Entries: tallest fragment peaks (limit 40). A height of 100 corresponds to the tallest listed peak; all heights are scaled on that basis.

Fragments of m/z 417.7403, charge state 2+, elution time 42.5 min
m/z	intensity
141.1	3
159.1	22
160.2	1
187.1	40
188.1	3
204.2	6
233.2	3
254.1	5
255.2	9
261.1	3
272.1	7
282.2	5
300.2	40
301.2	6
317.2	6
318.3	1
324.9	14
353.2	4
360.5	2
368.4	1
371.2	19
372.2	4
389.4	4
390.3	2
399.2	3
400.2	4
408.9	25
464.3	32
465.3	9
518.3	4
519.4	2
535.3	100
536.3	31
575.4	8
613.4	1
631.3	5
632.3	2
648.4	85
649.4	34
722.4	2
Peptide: DALAFLGK
Reliability: confident
Formula: C39H63N9O11
Error: +1.6 ppm
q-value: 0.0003
Neutral mass: 833.466 Da
Specificity: one end was not made by the enzyme
Fragment ions:
ion	m/z
a2	159.1
b2	187.1
y2	204.2
a3	272.1
b3-H2O	282.2
b3	300.2
y3	317.2
y6 2+	324.9
b4-H2O	353.2
y7 2+	360.5
b4	371.2
b4 isotope	372.2
prec-H2O 2+	408.9
y4	464.3
y4 isotope	465.3
y5	535.3
y5 isotope	536.3
b6-H2O	613.4
b6	631.3
b6 isotope	632.3
y6	648.4
y6 isotope	649.4

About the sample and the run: Experimental condition: run type: standard; material: synthetic tryptic peptide pool. Tandem mass spectra were obtained on Orbitrap Fusion ETD by means of CID fragmentation. MS2 resolution: low (0.5 m/z tolerance). The peptides are synthetic standards.